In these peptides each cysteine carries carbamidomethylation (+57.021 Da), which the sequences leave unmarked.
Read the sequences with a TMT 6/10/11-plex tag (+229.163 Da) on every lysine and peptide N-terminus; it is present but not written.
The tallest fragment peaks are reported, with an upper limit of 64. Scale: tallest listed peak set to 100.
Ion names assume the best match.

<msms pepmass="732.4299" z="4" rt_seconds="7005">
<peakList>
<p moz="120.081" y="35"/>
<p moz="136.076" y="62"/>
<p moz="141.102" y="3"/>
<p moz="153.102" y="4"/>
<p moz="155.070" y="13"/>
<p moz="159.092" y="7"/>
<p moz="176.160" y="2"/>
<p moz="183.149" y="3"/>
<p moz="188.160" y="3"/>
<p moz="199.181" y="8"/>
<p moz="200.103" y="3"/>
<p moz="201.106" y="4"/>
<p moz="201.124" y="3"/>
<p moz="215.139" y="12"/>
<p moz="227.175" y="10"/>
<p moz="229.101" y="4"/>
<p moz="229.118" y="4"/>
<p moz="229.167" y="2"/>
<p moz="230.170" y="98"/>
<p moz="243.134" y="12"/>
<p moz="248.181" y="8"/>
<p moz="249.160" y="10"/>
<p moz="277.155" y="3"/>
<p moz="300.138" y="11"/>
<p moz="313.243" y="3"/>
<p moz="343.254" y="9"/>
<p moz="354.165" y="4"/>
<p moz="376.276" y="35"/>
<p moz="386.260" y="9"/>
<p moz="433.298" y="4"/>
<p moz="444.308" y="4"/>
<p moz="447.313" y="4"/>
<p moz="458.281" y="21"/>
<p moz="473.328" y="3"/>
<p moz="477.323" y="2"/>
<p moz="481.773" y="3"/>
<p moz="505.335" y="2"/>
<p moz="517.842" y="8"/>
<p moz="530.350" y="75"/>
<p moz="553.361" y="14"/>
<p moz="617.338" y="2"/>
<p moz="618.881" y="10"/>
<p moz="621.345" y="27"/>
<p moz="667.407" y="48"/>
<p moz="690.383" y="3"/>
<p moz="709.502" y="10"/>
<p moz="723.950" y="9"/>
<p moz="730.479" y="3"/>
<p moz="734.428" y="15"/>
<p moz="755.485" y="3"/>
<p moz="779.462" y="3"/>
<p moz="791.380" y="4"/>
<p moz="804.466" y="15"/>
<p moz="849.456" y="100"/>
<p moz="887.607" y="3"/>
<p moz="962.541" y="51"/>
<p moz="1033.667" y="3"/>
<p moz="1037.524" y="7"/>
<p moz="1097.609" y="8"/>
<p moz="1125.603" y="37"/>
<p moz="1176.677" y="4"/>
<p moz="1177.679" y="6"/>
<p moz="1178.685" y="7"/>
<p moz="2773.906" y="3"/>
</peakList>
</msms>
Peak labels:
y1	376.28
y2	433.30
y3	530.35
y4	887.61
y4++	444.31
y5++	517.84
y6++	553.36
y7++	618.88
y8++	667.41
y9++	723.95
b1	343.25
b2	458.28
b3	621.35
b4	734.43
b5	849.46
b6	962.54
b7	1125.60
y10-H2O++	779.46
a7	1097.61
internal II-CO	199.18
internal PM-CO	201.11
internal ID-CO	201.12
internal IE-CO	215.14
internal II	227.18
internal PM	229.10
internal ID	229.12
internal IE	243.13
internal YI-CO	249.16
internal YI	277.16
internal PMA	300.14
internal FK	505.34
internal PMAFK	804.47
imm(F)	120.08
imm(Y)	136.08
cleaved tag	230.17
Peptide matches:
#1 LDYIDLYIIELPMAFKPGK (confidence 99%)
Precursor mass error: +0.2 ppm; Cleavages seen: 16 of 18; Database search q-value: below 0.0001; Protein match: Aldo-keto reductase family 1 member D1 (Akr1d1, Q8VCX1); Species: Mus musculus; Precursor neutral mass: 2925.690 Da; Residues whose order the peaks leave open: I8-E10

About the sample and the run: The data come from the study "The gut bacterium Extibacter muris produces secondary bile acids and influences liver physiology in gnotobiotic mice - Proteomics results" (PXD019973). This one is from Mus musculus. Liver lysed in urea/CHAPS buffer, desalted, TMT-10-plex labelled; nano-UPLC (C18, 150 min gradient) on Q Exactive HF; search against mouse UniProt in ProteomeDiscoverer 2.2. The sample: material: liver. The proteins were cleaved with trypsin. Instrument used: Q Exactive HF.